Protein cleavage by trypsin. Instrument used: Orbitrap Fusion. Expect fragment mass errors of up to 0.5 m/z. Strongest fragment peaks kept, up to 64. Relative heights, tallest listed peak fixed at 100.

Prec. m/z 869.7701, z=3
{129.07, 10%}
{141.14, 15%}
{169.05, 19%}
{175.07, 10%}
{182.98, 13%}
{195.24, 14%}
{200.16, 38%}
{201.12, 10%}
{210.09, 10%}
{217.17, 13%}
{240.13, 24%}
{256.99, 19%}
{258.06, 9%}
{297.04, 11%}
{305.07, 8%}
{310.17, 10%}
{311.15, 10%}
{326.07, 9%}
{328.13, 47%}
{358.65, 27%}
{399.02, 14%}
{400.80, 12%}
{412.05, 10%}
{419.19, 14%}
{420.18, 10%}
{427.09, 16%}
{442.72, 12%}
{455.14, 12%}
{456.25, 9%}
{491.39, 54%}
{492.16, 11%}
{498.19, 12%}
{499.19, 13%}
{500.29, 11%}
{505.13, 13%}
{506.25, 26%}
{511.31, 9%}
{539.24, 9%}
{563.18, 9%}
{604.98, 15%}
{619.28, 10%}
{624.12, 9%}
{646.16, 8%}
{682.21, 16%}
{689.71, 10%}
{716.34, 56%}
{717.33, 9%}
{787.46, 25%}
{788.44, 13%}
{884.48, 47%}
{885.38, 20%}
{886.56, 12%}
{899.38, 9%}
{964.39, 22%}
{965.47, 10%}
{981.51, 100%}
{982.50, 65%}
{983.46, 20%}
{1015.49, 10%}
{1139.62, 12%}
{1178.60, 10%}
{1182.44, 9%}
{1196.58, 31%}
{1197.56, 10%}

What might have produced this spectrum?
AQQVAEQQSQQGQGGTPPAPLSPFR
Confidence: very high

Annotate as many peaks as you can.
175.07 = y1+ | 419.19 = y3+ | 210.09 = y3++ | 506.25 = y4+ | 619.28 = y5+ | 716.34 = y6+ | 358.65 = y6++ | 787.46 = y7+ | 884.48 = y8+ | 981.51 = y9+ | 491.39 = y9++ | 1139.62 = y11+ | 1196.58 = y12+ | 200.16 = b2+ | 328.13 = b3+ | 498.19 = b5+ | 1178.60 = y12-H2O+ | 310.17 = y5++ or b3-H2O+ | 442.72 = y8++ or b8++ | 717.33 = y6+ isotope | 788.44 = y7+ isotope | 885.38 = y8+ isotope | 982.50 = y9+ isotope | 1197.56 = y12+ isotope

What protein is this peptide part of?
Rho GTPase-activating protein 33 (Arhgap33, D4A9G6), residues 978 to 1002.

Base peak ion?
Peak at m/z 981.51, assigned y9+: the last 9 residues (PPAPLSPFR), charge 1+.

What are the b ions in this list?
b2, b3 and b5.

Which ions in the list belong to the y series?
y1, y3, y4, y5, y6, y7, y8, y9, y11 and y12.